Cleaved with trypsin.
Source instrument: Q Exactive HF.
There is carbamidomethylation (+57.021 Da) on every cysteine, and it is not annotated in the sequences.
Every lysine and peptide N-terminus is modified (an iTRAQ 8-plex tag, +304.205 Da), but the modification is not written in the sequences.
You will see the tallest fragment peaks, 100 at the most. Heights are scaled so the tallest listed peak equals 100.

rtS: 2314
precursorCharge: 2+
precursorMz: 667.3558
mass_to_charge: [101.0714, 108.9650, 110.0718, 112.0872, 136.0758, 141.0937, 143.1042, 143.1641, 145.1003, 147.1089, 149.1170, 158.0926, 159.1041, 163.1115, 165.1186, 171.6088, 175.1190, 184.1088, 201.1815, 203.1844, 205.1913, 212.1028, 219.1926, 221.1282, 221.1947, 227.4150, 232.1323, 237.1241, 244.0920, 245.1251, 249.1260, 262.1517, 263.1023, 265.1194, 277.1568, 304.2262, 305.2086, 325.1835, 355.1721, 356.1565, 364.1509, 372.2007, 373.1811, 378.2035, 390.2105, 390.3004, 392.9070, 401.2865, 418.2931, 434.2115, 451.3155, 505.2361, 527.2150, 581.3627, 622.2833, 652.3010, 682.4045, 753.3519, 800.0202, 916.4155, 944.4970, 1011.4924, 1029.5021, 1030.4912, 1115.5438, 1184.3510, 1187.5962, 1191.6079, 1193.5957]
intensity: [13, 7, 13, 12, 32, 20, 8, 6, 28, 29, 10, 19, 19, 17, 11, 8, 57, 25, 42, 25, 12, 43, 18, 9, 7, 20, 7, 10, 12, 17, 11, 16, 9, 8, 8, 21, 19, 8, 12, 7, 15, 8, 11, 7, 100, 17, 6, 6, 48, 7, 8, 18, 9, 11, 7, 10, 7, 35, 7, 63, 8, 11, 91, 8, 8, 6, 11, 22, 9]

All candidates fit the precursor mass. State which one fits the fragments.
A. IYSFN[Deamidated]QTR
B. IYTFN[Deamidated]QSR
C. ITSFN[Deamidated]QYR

B
Matched b and y ion counts: 5 for A, 11 for B and 3 for C.

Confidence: secure, 99%
Ion assignments: 101.07 Imm-Q, 112.09 Imm-R-NH3, 136.08 Imm-Y, 158.09 y1-NH3, 175.12 y1, 245.13 y2-NH3, 262.15 y2, 364.15 internal TFN[Deamidated], 372.20 y3-H2O, 373.18 y3-NH3, 390.21 y3, 390.30 a1, 418.29 b1, 505.24 y4, 527.22 internal YTFN[Deamidated], 581.36 b2, 652.30 y5, 682.40 b3, 753.35 y6, 916.42 y7, 944.50 b5